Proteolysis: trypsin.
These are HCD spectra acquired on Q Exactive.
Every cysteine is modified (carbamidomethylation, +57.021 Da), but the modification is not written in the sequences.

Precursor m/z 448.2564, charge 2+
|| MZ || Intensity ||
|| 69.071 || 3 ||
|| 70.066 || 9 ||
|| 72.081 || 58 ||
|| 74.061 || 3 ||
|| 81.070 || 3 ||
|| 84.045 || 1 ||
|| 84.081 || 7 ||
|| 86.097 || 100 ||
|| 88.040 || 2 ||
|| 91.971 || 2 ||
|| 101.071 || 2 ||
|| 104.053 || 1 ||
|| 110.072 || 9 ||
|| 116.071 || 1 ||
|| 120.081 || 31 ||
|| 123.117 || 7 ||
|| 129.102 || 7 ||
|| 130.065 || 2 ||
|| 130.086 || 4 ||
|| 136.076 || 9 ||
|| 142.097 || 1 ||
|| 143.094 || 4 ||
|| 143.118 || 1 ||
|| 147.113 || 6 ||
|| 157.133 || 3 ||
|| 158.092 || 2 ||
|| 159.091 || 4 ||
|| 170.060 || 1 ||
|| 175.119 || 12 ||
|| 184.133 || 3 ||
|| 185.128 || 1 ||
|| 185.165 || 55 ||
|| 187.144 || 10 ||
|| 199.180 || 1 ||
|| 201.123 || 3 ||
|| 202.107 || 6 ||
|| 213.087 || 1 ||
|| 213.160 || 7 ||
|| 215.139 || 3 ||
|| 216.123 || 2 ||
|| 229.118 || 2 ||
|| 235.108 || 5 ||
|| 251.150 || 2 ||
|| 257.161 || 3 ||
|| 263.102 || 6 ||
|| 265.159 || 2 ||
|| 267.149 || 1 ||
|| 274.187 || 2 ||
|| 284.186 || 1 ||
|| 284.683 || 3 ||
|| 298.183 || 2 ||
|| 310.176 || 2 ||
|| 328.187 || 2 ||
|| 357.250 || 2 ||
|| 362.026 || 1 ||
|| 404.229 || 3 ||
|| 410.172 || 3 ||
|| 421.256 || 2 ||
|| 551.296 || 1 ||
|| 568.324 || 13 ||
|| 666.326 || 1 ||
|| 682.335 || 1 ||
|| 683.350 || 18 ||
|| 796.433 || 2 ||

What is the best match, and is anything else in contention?
1) VIDFFVR 0.99

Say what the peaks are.
175.119 [y_1], 274.187 [y_2], 421.256 [y_3], 568.324 [y_4], 683.350 [y_5], 796.433 [y_6], 213.160 [b_2], 328.187 [b_3], 158.092 [y_1-NH3], 257.161 [y_2-NH3], 404.229 [y_3-NH3], 551.296 [y_4-NH3], 666.326 [y_5-NH3], 310.176 [b_3-H2O], 185.165 [a_2], 201.123 [int ID-CO], 229.118 [int ID], 235.108 [int DF-CO], 263.102 [int DF], 410.172 [int DFF], 72.081 [immonium V], 86.097 [immonium L/I], 88.040 [immonium D], 120.081 [immonium F]

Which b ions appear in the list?
b2 and b3.